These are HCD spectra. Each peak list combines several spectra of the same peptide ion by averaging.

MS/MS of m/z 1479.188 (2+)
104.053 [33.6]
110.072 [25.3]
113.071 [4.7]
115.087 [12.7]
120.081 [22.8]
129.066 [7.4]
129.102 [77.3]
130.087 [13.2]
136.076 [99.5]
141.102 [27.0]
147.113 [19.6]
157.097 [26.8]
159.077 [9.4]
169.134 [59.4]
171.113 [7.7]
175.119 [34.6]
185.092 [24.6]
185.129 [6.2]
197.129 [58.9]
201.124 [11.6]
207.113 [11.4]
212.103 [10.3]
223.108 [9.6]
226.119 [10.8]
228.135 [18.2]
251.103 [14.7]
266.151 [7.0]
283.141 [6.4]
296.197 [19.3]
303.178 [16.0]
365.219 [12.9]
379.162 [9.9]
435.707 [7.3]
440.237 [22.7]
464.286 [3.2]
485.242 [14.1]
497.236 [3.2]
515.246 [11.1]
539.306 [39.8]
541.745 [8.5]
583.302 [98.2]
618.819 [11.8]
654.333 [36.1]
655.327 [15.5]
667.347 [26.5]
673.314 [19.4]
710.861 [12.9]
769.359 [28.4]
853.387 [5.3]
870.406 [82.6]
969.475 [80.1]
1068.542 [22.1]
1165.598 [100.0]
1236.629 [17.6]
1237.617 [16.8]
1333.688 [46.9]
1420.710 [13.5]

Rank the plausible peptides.
VGDKDTGPNTGGM[+15.9949]GAYSPAPVVTDDVHQR - firm

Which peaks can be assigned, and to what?
175.119 is y1, 303.178 is y2, 440.237 is y3, 539.306 is y4, 654.333 is y5, 769.359 is y6, 870.406 is y7, 969.475 is y8, 1068.542 is y9, 1165.598 is y10, 1236.629 is y11, 1333.688 is y12, 1420.710 is y13, 157.097 is b2, 515.246 is b5, 673.314 is b7, 853.387 is y7-17, 497.236 is b5-18, 129.102 is a2, 129.066 is int(GA), 159.077 is int(TG), 169.134 is int(PV-28), 185.092 is int(SP), 197.129 is int(PV), 201.124 is int(VT), 212.103 is int(PN), 223.108 is int(YS-28), 251.103 is int(YS), 266.151 is int(PAP), 296.197 is int(PVV), 365.219 is int(PAPV), 379.162 is int(GAYS), 464.286 is int(PAPVV), 104.053 is immonium M, 110.072 is immonium H, 136.076 is immonium Y, 655.327 is y5 isotope, 1237.617 is y11 isotope